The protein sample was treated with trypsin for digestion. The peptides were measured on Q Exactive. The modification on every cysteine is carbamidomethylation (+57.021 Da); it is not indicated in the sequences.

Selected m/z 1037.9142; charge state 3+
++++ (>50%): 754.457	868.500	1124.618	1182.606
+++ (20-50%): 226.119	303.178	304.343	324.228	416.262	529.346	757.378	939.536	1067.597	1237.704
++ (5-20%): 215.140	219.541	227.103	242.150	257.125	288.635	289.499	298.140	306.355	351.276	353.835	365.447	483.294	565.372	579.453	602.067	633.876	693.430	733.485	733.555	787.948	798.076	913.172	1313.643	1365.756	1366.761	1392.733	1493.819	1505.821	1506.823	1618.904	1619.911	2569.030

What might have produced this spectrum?
RMVQQNPQSLPLLLQQLGQANPQLLQR (prob. 0.99)

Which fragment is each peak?
303.178 y2, 416.262 y3, 529.346 y4, 754.457 y6, 868.500 y7, 939.536 y8, 1067.597 y9, 1124.618 y10, 1237.704 y11, 1365.756 y12, 1493.819 y13, 757.378 b6, 1182.606 b10, 1392.733 b12, 1505.821 b13, 1618.904 b14, 226.119 int. PQ, 242.150 int. LQ, 257.125 int. QQ, 324.228 int. LPL, 483.294 int. LLQQ, 565.372 int. PLLLQ, 693.430 int. PLLLQQ, 1366.761 y12 isotope, 1506.823 b13 isotope, 1619.911 b14 isotope

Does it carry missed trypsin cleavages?
The number of missed sites is 1: after R1.

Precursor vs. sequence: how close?
The expected m/z is 1037.9118, making the error +2.3 ppm.